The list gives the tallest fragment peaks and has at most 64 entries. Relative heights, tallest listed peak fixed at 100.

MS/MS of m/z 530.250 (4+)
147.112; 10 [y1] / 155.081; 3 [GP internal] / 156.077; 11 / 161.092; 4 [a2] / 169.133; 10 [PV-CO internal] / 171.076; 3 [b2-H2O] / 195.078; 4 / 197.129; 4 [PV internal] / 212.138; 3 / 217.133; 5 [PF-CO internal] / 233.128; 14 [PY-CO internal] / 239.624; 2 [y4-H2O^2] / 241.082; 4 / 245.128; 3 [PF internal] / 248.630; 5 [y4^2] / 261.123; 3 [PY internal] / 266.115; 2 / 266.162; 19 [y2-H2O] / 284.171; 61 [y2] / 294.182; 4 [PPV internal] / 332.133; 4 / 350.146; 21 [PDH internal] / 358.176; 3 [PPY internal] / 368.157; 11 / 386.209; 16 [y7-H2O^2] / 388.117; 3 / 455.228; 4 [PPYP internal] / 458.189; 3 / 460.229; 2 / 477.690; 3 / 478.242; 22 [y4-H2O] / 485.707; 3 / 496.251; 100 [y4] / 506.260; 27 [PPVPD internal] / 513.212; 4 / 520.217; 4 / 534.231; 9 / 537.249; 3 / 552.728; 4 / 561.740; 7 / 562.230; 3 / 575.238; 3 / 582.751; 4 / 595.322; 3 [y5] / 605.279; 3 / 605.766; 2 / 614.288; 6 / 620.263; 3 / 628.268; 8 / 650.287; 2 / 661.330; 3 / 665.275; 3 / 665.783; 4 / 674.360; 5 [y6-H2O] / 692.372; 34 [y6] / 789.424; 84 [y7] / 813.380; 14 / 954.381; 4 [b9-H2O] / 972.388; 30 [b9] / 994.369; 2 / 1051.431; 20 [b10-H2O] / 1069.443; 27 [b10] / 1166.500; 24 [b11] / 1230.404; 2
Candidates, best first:
- TSSPFIEEGPPYPPVPDHK, carrying an aluminium ion in place of three protons (+23.958 Da) at an undetermined site (prob. 90%)
Source protein: Serine/threonine-protein phosphatase Pgam5, mitochondrial (pgam-5, Q09422)
Position in protein: 165-183
Organism: Caenorhabditis elegans
Measured neutral mass: 2116.971 Da

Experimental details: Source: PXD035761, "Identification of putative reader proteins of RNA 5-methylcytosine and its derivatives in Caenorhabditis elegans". This sample is of Caenorhabditis elegans origin. Sample conditions: material: whole worm lysate, RNA bait pulldown; time: gravid adult; medium: NGM plates with E. coli HB101. Cleavage enzyme: trypsin. These spectra were measured on Q Exactive. Fragment peaks have been charge-reduced to 1+ wherever their charge could be determined.